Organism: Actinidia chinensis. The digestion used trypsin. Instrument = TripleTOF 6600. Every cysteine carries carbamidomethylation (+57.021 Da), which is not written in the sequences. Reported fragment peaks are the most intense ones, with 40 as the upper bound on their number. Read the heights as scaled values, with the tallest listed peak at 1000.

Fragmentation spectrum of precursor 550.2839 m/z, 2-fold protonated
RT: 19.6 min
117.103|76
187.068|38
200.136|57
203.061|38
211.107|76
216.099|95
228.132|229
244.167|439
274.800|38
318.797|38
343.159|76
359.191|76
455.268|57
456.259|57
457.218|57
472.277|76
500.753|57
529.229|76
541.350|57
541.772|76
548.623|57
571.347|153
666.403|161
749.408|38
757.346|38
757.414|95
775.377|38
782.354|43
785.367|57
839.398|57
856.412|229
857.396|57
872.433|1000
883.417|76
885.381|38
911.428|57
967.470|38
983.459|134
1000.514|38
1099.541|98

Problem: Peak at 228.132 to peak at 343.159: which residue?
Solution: The step is 115.027; aspartate (D) has residue mass 115.027 and matches it.

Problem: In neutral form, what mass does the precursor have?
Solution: 1098.553 Da, from (m/z − 1.00728) × 2.

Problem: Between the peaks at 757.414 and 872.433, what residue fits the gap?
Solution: The gap comes to 115.019. The residue that fits is aspartate (D), residue mass 115.027.

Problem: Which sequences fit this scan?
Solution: VQDGEVIDPK (almost certain)

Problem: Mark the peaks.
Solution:
200.14 → a2
211.11 → b2-NH3
228.13 → b2
244.17 → y2
343.16 → b3
359.19 → y3
472.28 → y4
500.75 → y9(2+)
529.23 → b5
541.77 → precursor-NH3(2+)
571.35 → y5
757.41 → y7
856.41 → b8
872.43 → y8
983.46 → y9-NH3
1000.51 → y9

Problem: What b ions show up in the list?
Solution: b2, b3, b5 and b8.